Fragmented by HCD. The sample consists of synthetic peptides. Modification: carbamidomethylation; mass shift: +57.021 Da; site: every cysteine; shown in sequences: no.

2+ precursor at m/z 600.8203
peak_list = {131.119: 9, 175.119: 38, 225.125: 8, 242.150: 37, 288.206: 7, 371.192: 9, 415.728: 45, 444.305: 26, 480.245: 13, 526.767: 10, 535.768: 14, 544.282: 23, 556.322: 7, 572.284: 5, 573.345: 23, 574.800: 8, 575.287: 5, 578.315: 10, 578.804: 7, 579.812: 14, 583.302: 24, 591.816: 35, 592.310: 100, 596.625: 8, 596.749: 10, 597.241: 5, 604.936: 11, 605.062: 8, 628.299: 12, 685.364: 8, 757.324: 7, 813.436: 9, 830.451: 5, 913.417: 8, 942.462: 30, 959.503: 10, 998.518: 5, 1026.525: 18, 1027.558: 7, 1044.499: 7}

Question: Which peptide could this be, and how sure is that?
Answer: IQEQEERLR - very strong

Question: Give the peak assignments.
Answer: 592.310 is precursor-NH3^2; 415.728 is y(6)^2; 175.119 is y(1); 242.150 is b(2); 591.816 is precursor-H2O^2; 942.462 is y(7)-NH3; 444.305 is y(3); 573.345 is y(4); 544.282 is y(8)^2; 1026.525 is b(8); 535.768 is y(8)-NH3^2; 480.245 is y(7)^2; 628.299 is b(5); 959.503 is y(7); 371.192 is b(3); 813.436 is y(6)-NH3; 225.125 is b(2)-NH3; 685.364 is y(5)-NH3; 556.322 is y(4)-NH3; 757.324 is b(6); 288.206 is y(2); 830.451 is y(6)

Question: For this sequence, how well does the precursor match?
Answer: With a calculated m/z of 600.8202, the error comes to +0.2 ppm.

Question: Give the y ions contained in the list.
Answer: y1, y2, y3, y4, y6, y7 and y8.

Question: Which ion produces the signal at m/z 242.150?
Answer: Peak at m/z 242.150, assigned b(2): the first 2 residues (IQ), charge 1+.

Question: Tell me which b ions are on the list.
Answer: b2, b3, b5, b6 and b8.